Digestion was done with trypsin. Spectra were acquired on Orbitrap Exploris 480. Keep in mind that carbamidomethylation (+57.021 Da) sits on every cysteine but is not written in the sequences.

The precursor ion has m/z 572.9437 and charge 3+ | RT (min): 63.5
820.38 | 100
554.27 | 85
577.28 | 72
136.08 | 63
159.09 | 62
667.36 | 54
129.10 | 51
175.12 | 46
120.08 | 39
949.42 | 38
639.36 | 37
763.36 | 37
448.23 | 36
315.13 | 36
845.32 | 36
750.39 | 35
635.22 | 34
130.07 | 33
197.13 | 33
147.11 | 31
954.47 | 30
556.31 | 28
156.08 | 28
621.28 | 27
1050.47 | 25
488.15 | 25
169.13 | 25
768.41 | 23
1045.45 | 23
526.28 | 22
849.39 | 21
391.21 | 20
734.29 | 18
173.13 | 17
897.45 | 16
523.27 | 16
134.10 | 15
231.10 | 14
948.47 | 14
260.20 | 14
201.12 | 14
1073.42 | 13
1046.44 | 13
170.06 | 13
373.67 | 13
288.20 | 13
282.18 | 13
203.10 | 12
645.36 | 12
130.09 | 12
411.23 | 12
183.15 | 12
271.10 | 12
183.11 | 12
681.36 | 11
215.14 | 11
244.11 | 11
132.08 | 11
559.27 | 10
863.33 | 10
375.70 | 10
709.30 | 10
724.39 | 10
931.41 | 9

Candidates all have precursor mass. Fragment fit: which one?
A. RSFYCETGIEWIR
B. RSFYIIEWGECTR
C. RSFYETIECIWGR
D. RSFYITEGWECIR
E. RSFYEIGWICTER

RSFYITEGWECIR (D). Matched fragment ions of the b and y series: 4 for A, 5 for B, 5 for C, 14 for D and 3 for E.

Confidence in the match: near certain
Identified fragments:
mz,ion
120.08,Imm-F
136.08,Imm-Y
159.09,Imm-W
175.12,y1
197.13,int IT-H2O
203.10,int TE-CO
215.14,int IT
231.10,int TE
244.11,int GW
288.20,y2
373.67,y5-NH3(2+)
375.70,b6-H2O(2+)
391.21,b3
448.23,y3
526.28,a4
554.27,b4
559.27,y4-H2O
577.28,y4
639.36,a5
667.36,b5
750.39,b6-H2O
763.36,y5
768.41,b6
820.38,y6
897.45,b7
931.41,y7-H2O
949.42,y7
954.47,b8
1050.47,y8